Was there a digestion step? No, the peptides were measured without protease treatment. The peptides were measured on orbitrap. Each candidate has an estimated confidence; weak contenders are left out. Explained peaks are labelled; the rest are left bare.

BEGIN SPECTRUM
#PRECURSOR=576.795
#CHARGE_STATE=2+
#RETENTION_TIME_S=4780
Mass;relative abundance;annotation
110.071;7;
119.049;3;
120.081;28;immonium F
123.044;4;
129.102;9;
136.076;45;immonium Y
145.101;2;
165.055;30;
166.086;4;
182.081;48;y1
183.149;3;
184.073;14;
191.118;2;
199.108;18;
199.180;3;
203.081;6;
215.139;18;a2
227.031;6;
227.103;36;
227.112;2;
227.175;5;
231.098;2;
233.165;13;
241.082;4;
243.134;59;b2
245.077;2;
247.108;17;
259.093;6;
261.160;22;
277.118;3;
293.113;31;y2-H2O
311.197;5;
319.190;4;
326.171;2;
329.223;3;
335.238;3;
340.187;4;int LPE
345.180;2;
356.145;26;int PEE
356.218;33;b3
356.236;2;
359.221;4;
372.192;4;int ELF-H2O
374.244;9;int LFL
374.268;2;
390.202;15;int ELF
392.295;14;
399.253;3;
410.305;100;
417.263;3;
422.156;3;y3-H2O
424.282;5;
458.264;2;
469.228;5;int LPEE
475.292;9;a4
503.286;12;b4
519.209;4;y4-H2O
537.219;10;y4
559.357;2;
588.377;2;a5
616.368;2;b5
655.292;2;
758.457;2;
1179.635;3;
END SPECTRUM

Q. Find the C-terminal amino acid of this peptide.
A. Tyrosine (Y)

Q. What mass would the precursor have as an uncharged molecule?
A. Multiplying (m/z − 1.00728) by 2 gives a neutral mass of 1151.575 Da.

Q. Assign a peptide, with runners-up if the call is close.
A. LELFLPEEY [99%]

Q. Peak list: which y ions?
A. y1 and y4.

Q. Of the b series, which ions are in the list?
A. b2, b3, b4 and b5.